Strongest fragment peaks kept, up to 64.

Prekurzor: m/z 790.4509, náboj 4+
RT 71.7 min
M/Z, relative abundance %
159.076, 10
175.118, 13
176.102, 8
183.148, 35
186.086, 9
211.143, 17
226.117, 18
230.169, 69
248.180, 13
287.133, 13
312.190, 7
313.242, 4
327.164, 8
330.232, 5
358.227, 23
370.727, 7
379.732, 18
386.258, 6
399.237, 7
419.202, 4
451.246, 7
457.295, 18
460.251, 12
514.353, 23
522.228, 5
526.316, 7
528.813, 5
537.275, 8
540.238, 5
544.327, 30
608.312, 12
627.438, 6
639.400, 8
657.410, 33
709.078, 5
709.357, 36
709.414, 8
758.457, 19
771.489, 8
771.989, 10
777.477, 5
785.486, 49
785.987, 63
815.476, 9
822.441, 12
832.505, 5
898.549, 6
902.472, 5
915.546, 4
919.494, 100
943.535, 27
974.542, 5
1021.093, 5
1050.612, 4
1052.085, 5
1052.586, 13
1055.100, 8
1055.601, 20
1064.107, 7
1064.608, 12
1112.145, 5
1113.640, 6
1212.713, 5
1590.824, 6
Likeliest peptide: [TMT6plex]-QVSITGQLGVK[TMT6plex]PQTGSSIPLTATNFR, probability 0.99
Chemical formula: C134[13C]8H238N36[15N]2O42; Calculated monoisotopic mass: 3157.7865 Da; Bond coverage: 18 of 25; Protein: Nuclear factor related to kappa-B-binding protein (Nfrkb, Q6PIJ4); Location: 918-943; Neutral mass: 3157.774 Da; Order not shown by the fragments: P12-S17, T23-F25
Matched peaks: internal TG 159.076; y1 175.118; internal IP-CO 183.148; internal GQ 186.086; internal IP 211.143; internal PQ 226.117; tag ion 230.169; internal TGQ 287.133; internal PLT 312.190; internal PQT 327.164; a1 330.232; b1 358.227; y3-NH3 419.202; y8-H2O^2+ 451.246; b2 457.295; y8^2+ 460.251; internal GVK[TMT6plex] 514.353; b3-H2O 526.316; y4 537.275; b3 544.327; y5 608.312; internal LGVK[TMT6plex] 627.438; b4-H2O 639.400; b4 657.410; y6 709.357; b5 758.457; b11^2+ 785.486; b11^2+ iso1 785.987; b6 815.476; y7 822.441; y8-NH3 902.472; a7 915.546; y8 919.494; b7 943.535; y18^2+ 1052.085; b17-H2O^2+ 1055.100; b17-NH3^2+ 1055.601; b17^2+ 1064.107; b17^2+ iso1 1064.608; b9 1113.640; b10 1212.713

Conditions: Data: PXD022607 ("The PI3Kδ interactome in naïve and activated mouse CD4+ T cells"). Sample source (organism): Mus musculus. The sample: material: CD4+ T cell blasts; extract: streptavidin affinity purification; mixed: p110δ-AviTag vs control pull-down, unstimulated vs TCR-stimulated. Proteolysis was carried out with trypsin. Data were collected with HCD fragmentation on Q Exactive Plus.